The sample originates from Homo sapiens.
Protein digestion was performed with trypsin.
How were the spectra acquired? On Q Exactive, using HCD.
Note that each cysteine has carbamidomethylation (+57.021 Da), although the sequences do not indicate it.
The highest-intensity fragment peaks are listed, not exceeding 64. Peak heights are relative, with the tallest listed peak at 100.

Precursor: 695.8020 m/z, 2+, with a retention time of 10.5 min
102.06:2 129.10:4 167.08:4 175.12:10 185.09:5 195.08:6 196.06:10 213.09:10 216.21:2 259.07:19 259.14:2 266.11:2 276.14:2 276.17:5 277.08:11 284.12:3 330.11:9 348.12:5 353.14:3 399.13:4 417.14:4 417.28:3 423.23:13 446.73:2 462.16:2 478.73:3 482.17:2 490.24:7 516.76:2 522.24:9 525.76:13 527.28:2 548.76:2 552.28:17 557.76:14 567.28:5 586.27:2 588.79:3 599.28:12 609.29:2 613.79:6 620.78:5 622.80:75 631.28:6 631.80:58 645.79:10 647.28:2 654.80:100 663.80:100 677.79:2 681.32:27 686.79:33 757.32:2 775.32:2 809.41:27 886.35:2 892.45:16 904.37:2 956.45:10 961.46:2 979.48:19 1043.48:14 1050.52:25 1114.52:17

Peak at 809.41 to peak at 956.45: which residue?
gap=147.04; residue=methionine (M) with oxidation; residue mass=147.04

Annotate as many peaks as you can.
175.12 → y1 +R
276.17 → y2 +T
423.23 → y3 +F
552.28 → y4 +E
681.32 → y5 +E
809.41 → y6 +K
956.45 → y7 +M(ox)
478.73 → y7^2
1043.48 → y8 +S
522.24 → y8^2
1114.52 → y9 +A
557.76 → y9^2
631.28 → y10^2 +M(ox)
277.08 → b2 +EM(ox)
348.12 → b3 +A
259.14 → y2-NH3
892.45 → y7-CH4SO
446.73 → y7-CH4SO^2
979.48 → y8-CH4SO
490.24 → y8-CH4SO^2
1050.52 → y9-CH4SO
525.76 → y9-CH4SO^2
548.76 → y9-H2O^2
599.28 → y10-CH4SO^2
213.09 → b2-CH4SO
259.07 → b2-H2O
284.12 → b3-CH4SO
330.11 → b3-H2O
417.14 → b4-H2O
775.32 → b7-CH4SO
904.37 → b8-CH4SO
102.06 → a1
663.80 → p-CH4SO^2
686.79 → p-H2O^2

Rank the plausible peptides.
#1 EM(ox)ASM(ox)KEEFTR (0.99)

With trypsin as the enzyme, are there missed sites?
Missed after K6; count 1.

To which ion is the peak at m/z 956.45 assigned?
mz=956.45; ion=y7; description=the last 7 residues (MKEEFTR), charge 1+

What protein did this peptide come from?
Myosin-7 (MYH7, P12883), residues 848 to 858.

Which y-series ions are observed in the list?
y1, y2, y3, y4, y5, y6, y7, y8, y9 and y10.